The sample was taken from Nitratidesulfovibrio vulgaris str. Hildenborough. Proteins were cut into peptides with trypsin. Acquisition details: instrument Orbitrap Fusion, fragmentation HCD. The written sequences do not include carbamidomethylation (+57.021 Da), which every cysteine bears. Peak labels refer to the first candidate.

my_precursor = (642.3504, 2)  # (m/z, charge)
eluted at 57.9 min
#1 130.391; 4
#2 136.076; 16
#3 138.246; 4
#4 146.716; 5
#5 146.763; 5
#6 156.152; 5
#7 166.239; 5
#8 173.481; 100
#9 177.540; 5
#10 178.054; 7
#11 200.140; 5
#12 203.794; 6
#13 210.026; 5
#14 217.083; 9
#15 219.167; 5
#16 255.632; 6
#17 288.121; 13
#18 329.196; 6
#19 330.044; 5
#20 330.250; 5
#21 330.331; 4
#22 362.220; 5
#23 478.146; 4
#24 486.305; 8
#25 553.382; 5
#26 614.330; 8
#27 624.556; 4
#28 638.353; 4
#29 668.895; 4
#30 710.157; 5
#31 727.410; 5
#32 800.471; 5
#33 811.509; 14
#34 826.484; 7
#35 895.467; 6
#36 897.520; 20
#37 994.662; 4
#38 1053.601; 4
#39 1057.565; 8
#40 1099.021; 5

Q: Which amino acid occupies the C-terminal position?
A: R, that is, arginine.

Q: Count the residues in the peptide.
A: 13 residues in total.

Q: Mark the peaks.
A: 329.196 -> y_3 +GPR, 614.330 -> y_6 +GID, 826.484 -> y_8 +VL, 897.520 -> y_9 +A, 217.083 -> b_2 +SE, 288.121 -> b_3 +A, 727.410 -> b_8

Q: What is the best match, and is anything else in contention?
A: SEAVAVLGIDGPR - high, 99%

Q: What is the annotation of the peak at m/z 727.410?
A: Peak m/z 727.410 -> b_8: the first 8 residues (SEAVAVLG), charge 1+.

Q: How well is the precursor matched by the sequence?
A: Computed m/z 642.3513, giving -1.5 ppm error.

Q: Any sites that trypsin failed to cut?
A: None were missed.

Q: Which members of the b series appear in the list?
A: b2, b3 and b8.